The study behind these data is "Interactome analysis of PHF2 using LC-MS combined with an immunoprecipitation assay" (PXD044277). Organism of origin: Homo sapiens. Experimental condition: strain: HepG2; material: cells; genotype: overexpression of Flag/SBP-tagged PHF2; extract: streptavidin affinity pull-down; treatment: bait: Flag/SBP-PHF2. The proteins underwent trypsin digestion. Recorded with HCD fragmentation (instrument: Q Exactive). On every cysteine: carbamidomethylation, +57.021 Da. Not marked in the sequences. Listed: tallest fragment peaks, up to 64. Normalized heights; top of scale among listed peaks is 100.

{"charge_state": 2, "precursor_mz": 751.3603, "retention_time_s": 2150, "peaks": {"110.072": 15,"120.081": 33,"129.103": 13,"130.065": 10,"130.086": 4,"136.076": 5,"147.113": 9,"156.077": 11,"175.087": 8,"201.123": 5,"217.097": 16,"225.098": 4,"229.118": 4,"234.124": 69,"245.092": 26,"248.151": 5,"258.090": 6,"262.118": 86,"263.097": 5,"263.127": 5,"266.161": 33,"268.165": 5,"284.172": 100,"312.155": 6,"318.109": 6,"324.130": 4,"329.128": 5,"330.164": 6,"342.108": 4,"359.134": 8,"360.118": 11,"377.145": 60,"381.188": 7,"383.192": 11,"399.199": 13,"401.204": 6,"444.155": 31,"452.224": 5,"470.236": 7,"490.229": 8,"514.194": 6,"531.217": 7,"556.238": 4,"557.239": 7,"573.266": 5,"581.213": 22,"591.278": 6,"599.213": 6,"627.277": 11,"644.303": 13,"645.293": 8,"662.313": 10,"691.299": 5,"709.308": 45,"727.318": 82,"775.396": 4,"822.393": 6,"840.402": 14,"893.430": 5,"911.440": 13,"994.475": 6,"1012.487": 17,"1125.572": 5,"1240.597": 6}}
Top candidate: NFDLTAIPCAN(deam)HK
Assignment confidence: high, 99%
Modifications: deamidation on N11
Molecular formula: C65H100N18O21S
Mass error: +2.0 ppm
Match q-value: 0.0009
Protein match: Acetyl-CoA carboxylase 1 (ACACA, Q13085)
Taxon: Homo sapiens
Order taken from the database: N1-F2, P8-C9
Peak assignments:
147.113 y1
284.172 y2
399.199 y3
470.236 y4
727.318 y6
840.402 y7
911.440 y8
1012.487 y9
1125.572 y10
1240.597 y11
262.118 b2
377.145 b3
490.229 b4
591.278 b5
662.313 b6
775.396 b7
129.103 y1-H2O
130.086 y1-NH3
266.161 y2-H2O
381.188 y3-H2O
452.224 y4-H2O
994.475 y9-H2O
245.092 b2-NH3
359.134 b3-H2O
360.118 b3-NH3
573.266 b5-H2O
644.303 b6-H2O
645.293 b6-NH3
234.124 a2
201.123 DL-CO internal
229.118 DL internal
258.090 PC internal
312.155 DLT-H2O internal
324.130 AN(deam)H internal
329.128 PCA internal
330.164 DLT internal
401.204 DLTA internal
444.155 PCAN(deam) internal
581.213 PCAN(deam)H internal
110.072 Imm-H
120.081 Imm-F